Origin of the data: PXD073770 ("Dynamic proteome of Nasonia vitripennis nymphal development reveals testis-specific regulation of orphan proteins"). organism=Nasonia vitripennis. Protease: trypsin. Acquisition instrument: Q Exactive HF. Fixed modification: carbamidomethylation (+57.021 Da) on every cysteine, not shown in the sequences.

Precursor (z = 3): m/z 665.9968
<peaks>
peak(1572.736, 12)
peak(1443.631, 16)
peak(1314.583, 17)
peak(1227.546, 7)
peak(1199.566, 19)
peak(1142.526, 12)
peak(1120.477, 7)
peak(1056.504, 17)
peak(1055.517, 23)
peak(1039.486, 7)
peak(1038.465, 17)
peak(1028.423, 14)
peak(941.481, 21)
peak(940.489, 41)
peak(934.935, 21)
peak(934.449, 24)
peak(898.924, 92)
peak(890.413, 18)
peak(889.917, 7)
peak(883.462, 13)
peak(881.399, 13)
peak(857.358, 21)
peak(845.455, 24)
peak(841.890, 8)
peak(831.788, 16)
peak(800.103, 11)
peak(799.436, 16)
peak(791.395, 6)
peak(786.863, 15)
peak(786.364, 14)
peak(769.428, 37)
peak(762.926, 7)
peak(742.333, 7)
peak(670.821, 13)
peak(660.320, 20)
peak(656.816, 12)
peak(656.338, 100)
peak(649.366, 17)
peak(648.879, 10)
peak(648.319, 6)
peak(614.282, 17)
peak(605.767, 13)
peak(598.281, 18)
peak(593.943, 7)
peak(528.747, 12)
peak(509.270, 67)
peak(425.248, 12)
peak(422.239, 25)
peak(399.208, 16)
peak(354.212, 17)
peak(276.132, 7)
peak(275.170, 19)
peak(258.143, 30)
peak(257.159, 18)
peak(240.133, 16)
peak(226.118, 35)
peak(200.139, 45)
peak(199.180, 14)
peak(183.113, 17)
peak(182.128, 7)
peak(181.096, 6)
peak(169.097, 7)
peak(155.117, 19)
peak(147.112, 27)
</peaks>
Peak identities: 147.112 -> y1 | 275.170 -> y2 | 422.239 -> y3 | 509.270 -> y4 | 656.338 -> y5 | 769.428 -> y6 | 883.462 -> y7 | 940.489 -> y8 | 1055.517 -> y9 | 1142.526 -> y10 | 1199.566 -> y11 | 1314.583 -> y12 | 1443.631 -> y13 | 786.364 -> y14^2 | 898.924 -> y16^2 | 934.449 -> y17^2 | 200.139 -> b2 | 425.248 -> b4 | 399.208 -> b7^2 | 941.481 -> b9 | 1056.504 -> b10 | 528.747 -> b10^2 | 1227.546 -> b12 | 614.282 -> b12^2 | 670.821 -> b13^2 | 257.159 -> y2-18 | 258.143 -> y2-17 | 841.890 -> y15-17^2 | 889.917 -> y16-18^2 | 890.413 -> y16-17^2 | 182.128 -> b2-18 | 183.113 -> b2-17 | 1038.465 -> b10-18 | 1039.486 -> b10-17 | 605.767 -> b12-17^2 | 660.320 -> precursor-17^3 | 169.097 -> internal-AP | 226.118 -> internal-PQ | 276.132 -> internal-FQ | 354.212 -> internal-PQK | 598.281 -> internal-PQKED | 786.863 -> y14^2 isotope
Match: KAPQKEDGSDGNLFSFQK (confidence 99%)
Theoretical neutral mass: 1994.9698 Da | Precursor mass error: -0.6 ppm | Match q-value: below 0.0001 | Precursor neutral mass: 1994.969 Da